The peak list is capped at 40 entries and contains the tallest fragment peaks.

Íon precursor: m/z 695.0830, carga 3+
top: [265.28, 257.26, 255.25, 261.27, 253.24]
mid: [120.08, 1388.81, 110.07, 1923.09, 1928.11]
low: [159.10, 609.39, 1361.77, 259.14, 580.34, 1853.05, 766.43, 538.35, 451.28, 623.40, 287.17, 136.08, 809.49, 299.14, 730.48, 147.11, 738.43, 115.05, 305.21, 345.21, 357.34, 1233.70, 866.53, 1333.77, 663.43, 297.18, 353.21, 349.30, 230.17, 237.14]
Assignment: [TMTpro]-K[TMTpro]GFFEGSIASK[TMTpro], probability 65%; alternatively other, probability 35%
Assigned peaks: {"120.08": "F immonium", "609.39": "y3", "1361.77": "b7", "538.35": "y2", "305.21": "whole tag", "866.53": "y6", "1333.77": "a7"}

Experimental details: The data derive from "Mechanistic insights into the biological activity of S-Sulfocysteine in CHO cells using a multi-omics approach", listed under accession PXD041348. The sample derives from Cricetulus griseus. The protein sample was treated with trypsin for digestion. Instrument for these spectra: timsTOF Pro.